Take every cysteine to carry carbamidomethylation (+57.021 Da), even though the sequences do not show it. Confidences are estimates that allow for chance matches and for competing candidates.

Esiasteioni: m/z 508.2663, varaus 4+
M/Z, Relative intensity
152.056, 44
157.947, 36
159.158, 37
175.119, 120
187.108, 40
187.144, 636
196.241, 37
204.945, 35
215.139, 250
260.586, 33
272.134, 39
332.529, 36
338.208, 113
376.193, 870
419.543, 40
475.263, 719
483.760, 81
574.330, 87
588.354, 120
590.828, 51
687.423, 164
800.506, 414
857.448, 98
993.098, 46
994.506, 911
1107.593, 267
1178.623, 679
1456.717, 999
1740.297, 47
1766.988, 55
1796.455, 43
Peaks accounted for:
175.119 → y1
376.193 → y3
475.263 → y4
574.330 → y5
857.448 → b8
994.506 → b9
1107.593 → b10
1178.623 → b11
1456.717 → b13
272.134 → y2-NH3
187.108 → int. VS
Match: RIASSNLDHLAYDVVSNR
Match probability: 0.90
Error: +1.0 ppm | Share of listed intensity explained: 68% | Protein: U3 small nucleolar RNA-associated protein 13 C-terminal domain-containing protein (CELE_Y53C12B.1, O18215)

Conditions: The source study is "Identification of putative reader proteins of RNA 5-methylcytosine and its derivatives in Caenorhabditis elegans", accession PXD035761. The sample was prepared from Caenorhabditis elegans. The sample: material: whole worm lysate, RNA bait pulldown; time: gravid adult; medium: NGM plates with E. coli HB101. The sample was digested using trypsin. Recorded on Q Exactive. Fragment peaks have been charge-reduced to 1+ wherever their charge could be determined.